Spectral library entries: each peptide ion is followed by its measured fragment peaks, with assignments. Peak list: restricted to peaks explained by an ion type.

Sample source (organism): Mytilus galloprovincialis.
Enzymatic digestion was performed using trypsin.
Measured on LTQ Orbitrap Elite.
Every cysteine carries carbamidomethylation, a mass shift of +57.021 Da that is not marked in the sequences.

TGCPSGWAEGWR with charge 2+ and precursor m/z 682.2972
131.081 11 a2
133.043 100 C(cam) immonium
158.092 8 y1-NH3
159.076 20 b2
167.081 4 internal-PS-H2O
175.119 22 y1
185.092 9 internal-PS
216.113 11 internal-GW-CO
224.103 6 internal-PSG-H2O
242.114 12 internal-PSG
244.108 14 internal-GW
258.124 3 internal-WA
291.112 7 a3
315.145 4 internal-GWA
319.107 6 b3
331.140 5 internal-SGW
344.172 9 y2-NH3
401.193 3 y3-NH3
418.219 26 y3
428.193 5 internal-PSGW
499.230 3 internal-PSGWA
530.235 4 y4-NH3
547.262 6 y4
618.299 23 y5
804.377 12 y6
861.399 25 y7
930.418 3 y8-H2O
948.430 54 y8
1027.472 4 y9-H2O
1028.463 6 y9-NH3
1045.485 64 y9
Match probability: 99%

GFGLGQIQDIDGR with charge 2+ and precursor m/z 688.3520
120.079 56 F immonium
143.118 23 internal-GL-CO
171.113 18 internal-GL
175.119 23 y1
177.102 84 a2
186.087 28 internal-GQ
205.097 54 b2
215.114 18 y2-NH3
232.140 100 y2
242.150 10 internal-QI
262.119 42 b3
299.171 18 internal-LGQ
347.168 18 y3
357.178 13 internal-IQD
460.251 24 y4
575.281 18 y5
703.335 23 y6
816.418 31 y7
944.482 22 y8
1001.502 55 y9
Match probability: 99%